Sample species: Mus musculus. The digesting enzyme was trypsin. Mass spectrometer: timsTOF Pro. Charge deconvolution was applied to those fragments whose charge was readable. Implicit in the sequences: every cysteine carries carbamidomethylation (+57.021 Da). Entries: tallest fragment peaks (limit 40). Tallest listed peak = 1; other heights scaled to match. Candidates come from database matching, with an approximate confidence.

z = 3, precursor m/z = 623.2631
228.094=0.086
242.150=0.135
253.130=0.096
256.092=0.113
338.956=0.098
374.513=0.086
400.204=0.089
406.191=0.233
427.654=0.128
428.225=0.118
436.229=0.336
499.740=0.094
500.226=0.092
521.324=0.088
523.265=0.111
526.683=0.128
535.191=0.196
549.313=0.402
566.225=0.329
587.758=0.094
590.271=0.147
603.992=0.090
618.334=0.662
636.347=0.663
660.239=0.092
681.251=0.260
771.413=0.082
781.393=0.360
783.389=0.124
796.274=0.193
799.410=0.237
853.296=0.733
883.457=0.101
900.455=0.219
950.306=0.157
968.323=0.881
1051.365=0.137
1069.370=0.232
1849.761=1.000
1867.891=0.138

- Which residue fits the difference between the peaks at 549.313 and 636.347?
  The spacing of 87.034 matches serine (S), whose residue mass is 87.032.

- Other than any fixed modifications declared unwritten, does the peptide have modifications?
  No, none to report.

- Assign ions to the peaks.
  y4 406.19 | y5 +C 566.23 | y6 +D 681.25 | y7 +D 796.27 | y8 +G 853.30 | y9 +D 968.32 | y10 +T 1069.37 | y10 2+ 535.19 | y12 2+ +SY 660.24 | b4 436.23 | b5 +L 549.31 | b6 +S 636.35 | b7 +Y 799.41 | b7 2+ 400.20 | b8 +T 900.46 | y9-H2O 950.31 | y10-H2O 1051.37 | y10-NH3 2+ 526.68 | b6-H2O 618.33 | b7-H2O 781.39 | a7 771.41 | int. IQ 242.15

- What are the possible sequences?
  GHIQLSYTDGDDCGSDK
Assignment confidence: 0.99

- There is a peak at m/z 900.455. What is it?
  m/z 900.455 is identified as b8, representing the first 8 residues (GHIQLSYT), charge 1+.

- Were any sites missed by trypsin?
  None were missed.

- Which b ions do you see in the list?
  b4, b5, b6, b7 and b8.

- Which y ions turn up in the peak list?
  y4, y5, y6, y7, y8, y9, y10 and y12.